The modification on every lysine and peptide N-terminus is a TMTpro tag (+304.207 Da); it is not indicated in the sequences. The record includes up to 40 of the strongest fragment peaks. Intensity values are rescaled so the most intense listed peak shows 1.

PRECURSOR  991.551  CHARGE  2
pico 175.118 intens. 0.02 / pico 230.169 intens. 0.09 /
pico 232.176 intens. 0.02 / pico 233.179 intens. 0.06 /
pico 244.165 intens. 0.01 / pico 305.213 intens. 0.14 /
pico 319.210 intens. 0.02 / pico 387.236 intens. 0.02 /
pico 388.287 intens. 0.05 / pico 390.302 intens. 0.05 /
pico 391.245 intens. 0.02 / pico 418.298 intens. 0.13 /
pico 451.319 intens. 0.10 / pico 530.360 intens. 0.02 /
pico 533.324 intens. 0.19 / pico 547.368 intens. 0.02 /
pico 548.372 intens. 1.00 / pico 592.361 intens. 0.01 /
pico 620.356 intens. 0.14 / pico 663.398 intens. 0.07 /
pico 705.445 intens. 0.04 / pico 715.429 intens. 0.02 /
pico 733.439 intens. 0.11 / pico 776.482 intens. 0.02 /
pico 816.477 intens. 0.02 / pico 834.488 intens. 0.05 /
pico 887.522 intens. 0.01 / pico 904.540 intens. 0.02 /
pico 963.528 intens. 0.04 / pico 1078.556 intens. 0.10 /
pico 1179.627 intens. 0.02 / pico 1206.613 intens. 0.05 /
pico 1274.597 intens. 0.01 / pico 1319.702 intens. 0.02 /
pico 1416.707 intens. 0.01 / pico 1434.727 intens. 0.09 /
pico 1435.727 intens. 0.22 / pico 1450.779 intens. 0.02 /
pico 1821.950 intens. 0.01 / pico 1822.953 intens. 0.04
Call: LDSITEDQLDPK - 0.99
Mods: only the fixed ones
Monoisotopic mass: 1981.0865 Da
Matched intensity: 79%
Bonds covered: 11 of 11
Order not shown by the fragments: none
Fragment annotation: 451.319 [y1], 548.372 [y2], 663.398 [y3], 776.482 [y4], 904.540 [y5], 418.298 [b1], 533.324 [b2], 620.356 [b3], 733.439 [b4], 834.488 [b5], 963.528 [b6], 1078.556 [b7], 1206.613 [b8], 1319.702 [b9], 1434.727 [b10], 530.360 [y2-H2O], 887.522 [y5-NH3], 715.429 [b4-H2O], 816.477 [b5-H2O], 1416.707 [b10-H2O], 390.302 [a1], 592.361 [a3], 705.445 [a4], 305.213 [tag ion]

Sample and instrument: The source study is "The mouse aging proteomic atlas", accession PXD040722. This sample is of Mus musculus origin. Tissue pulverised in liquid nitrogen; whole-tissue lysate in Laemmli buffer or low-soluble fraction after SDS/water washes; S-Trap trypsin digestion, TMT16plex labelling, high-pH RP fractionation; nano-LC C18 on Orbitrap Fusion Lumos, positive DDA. Experimental condition: strain: C57BL/6J; genotype: wild type; mixed in run: ages 6, 15, 24 and 30 months. The digest was prepared with trypsin. The instrument was Orbitrap Fusion Lumos.